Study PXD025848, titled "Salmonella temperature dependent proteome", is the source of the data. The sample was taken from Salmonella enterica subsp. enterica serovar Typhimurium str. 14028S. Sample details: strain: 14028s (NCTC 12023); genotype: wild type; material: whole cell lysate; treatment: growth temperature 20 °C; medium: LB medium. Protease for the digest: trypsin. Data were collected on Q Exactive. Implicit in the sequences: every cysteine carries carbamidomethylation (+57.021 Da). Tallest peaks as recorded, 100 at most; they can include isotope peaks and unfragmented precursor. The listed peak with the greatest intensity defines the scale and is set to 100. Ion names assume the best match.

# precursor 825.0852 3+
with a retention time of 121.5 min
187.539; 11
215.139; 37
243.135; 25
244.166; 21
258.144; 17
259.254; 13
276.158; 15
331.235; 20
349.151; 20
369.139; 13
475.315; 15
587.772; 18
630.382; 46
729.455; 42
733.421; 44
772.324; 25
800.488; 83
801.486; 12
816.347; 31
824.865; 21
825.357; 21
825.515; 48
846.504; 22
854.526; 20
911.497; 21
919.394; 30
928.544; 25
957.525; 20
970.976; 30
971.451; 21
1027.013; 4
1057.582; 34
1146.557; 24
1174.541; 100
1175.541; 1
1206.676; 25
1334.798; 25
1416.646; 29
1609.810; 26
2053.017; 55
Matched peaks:
- 331.235: y3
- 630.382: y6
- 729.455: y7
- 800.488: y8
- 928.544: y9
- 1057.582: y10
- 243.135: b2
- 1174.541: b10
- 587.772: b10++
- 1416.646: b12
- 215.139: a2
- 801.486: y8 13C
- 1175.541: b10 13C
Best match: ELMDNMRNVALEEQAVEAVLAK [90%]
Modifications: none | Molecular formula: C104H177N29O36S2 | Theoretical neutral mass: 2472.2352 Da | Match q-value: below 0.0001 | Observed mass: 2472.234 Da | Order not fixed by the main ion series: E1-L2, M3-A10, L11-E12, E17-V19, L20-K22